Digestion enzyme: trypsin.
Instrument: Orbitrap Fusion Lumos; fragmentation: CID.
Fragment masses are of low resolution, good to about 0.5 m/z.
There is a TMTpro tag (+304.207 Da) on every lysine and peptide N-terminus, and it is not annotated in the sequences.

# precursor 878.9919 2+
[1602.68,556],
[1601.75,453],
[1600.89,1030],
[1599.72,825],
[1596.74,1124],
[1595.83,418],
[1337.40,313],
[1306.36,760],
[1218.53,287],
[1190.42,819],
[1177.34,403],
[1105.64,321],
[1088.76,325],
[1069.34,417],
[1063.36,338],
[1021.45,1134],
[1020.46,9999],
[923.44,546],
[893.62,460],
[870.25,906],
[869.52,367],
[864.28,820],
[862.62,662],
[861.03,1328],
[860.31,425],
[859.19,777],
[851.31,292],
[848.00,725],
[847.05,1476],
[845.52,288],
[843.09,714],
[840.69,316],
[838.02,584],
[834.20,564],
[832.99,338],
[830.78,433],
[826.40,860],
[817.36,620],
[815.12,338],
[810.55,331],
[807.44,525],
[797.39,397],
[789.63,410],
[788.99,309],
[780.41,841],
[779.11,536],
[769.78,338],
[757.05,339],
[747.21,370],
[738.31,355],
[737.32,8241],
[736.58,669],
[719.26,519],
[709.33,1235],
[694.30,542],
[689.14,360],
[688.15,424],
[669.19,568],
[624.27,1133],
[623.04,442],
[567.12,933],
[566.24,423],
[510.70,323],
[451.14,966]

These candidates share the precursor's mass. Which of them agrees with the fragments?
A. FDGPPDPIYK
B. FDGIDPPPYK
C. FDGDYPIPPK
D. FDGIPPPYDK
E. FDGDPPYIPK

(D)

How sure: 0.99
Peak labels:
- y6, 1020.46
- b4, 737.32
- a4, 709.33
- y6 iso1, 1021.45
- b3, 624.27
- y1, 451.14
- b2, 567.12
- y4, 826.40
- y8, 1190.42
- b9, 1306.36
- b5, 834.20
- y5, 923.44
- b4-H2O, 719.26
- y2, 566.24
- b4 iso1, 738.31
- y6(2+), 510.70